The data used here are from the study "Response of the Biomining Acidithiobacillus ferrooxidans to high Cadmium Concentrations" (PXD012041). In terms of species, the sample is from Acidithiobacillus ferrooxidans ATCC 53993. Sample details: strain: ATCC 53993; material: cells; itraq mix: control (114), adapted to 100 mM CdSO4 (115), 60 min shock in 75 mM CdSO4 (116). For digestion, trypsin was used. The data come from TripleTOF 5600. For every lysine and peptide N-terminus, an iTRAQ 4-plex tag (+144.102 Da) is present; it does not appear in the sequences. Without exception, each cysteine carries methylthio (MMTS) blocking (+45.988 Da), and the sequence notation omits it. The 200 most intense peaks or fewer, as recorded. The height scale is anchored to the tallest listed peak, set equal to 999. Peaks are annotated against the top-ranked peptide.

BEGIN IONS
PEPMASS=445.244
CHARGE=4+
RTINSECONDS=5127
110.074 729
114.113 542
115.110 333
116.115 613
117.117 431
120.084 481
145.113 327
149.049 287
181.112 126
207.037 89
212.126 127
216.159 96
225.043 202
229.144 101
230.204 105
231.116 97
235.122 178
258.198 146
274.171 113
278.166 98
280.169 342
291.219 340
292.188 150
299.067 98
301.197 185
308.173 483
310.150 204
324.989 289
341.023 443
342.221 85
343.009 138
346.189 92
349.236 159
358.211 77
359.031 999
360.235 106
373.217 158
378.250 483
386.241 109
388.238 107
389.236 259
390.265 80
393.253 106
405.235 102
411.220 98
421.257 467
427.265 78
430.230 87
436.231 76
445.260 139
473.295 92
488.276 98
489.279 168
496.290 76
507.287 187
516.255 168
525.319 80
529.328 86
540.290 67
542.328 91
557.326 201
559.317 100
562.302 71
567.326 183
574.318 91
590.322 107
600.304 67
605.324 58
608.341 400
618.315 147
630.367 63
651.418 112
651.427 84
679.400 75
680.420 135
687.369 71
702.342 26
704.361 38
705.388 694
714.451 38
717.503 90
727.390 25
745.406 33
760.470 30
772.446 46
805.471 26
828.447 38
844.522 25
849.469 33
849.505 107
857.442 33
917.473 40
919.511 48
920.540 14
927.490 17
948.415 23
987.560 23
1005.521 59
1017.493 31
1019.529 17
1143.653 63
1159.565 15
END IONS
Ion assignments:
mz,ion
110.07,imm(H)
114.11,reporter
115.11,reporter
116.12,reporter
117.12,reporter
181.11,y2-17^2
291.22,y1
308.17,b1
310.15,int TAH
360.24,y2-18
378.25,y2
421.26,b2
489.28,y3-18
507.29,y3
590.32,y4-18
608.34,y4
687.37,y5-18
705.39,y5
727.39,y12-17^2
Suggested sequence: YLPVFTAHPTESK - 99%
Modified residues: only the fixed ones
Monoisotopic mass: 1776.9654 Da
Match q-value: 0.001
Protein's organism: Acidithiobacillus ferrooxidans